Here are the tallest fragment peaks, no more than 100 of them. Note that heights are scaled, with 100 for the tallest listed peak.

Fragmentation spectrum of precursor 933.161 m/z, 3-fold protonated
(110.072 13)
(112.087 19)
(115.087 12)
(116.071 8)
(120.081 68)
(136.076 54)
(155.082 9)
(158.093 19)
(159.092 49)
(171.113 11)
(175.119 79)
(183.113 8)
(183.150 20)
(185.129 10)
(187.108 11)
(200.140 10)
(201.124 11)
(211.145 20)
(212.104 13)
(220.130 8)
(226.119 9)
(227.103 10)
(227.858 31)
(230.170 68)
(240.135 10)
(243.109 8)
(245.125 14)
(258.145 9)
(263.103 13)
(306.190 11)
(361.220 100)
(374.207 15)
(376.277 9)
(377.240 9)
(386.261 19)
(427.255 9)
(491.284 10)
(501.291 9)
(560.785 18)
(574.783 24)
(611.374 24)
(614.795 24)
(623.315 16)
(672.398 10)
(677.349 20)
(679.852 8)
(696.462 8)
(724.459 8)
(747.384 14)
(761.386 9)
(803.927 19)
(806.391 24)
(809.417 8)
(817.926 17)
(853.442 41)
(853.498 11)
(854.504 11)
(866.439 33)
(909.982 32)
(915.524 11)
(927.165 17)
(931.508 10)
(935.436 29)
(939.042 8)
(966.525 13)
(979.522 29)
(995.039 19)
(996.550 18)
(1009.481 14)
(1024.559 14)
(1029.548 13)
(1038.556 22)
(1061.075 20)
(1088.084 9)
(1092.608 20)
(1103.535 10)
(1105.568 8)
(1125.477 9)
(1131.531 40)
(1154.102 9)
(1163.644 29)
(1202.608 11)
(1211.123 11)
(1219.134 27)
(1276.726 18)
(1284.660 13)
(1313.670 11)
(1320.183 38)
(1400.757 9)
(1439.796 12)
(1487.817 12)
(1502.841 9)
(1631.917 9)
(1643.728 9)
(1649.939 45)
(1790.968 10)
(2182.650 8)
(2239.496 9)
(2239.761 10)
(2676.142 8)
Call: [TMT6plex]-FNGEEEGRPLYLALLGSVFDVSR
Match probability: 0.99
Modified residues: a TMT 6/10/11-plex tag on the N-terminus | Monoisotopic mass: 2796.4649 Da | Explained intensity: 67% | Cleavages seen: 17 of 22 | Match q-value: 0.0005 | Precursor neutral mass: 2796.461 Da | Residues the ladder does not order: G3-E4, G7-R8, P9-L10, F19-D20, V21-S22
What each peak is:
mz,ion
361.220,y3+
175.119,y1+
230.170,intact tag
120.081,Imm-F
136.076,Imm-Y
1649.939,y15+
853.442,b13++
1131.531,b8-NH3+
866.439,y8+
909.982,b14++
979.522,y9+
935.436,b6+
1163.644,y11+
1219.134,b20++
806.391,b5+
614.795,b9-NH3++
574.783,b8++
1038.556,b17++
1061.075,y19++
677.349,b4+
1092.608,y10+
183.150,int PL-CO
211.145,int PL
158.093,y1-NH3+
112.087,Imm-R-NH3
995.039,b16++
996.550,y18++
1276.726,y12+
817.926,b12++
927.165,prec-H2O+++
623.315,y5+
374.207,int PLY
245.125,y2-NH3+
1029.548,b17-H2O++
966.525,b15++
263.103,int FD
1439.796,y13+
1211.123,y22++
187.108,int SV
1202.608,y22-NH3++
171.113,int LG
240.135,int LGS-H2O
185.129,int LA
491.284,b2+
258.145,int LGS
1088.084,b18++
1631.917,y15-H2O+
377.240,b1+
761.386,b11++
1154.102,y21++
679.852,b10++
809.417,y7+

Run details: The material is from Drosophila melanogaster. The sample: extract: iPOND streptavidin pull-down of EdU-labelled nascent chromatin; multiplexed conditions: EdU pulse and thymidine chase replicates. The proteins were cleaved with trypsin. Dissociation method: HCD.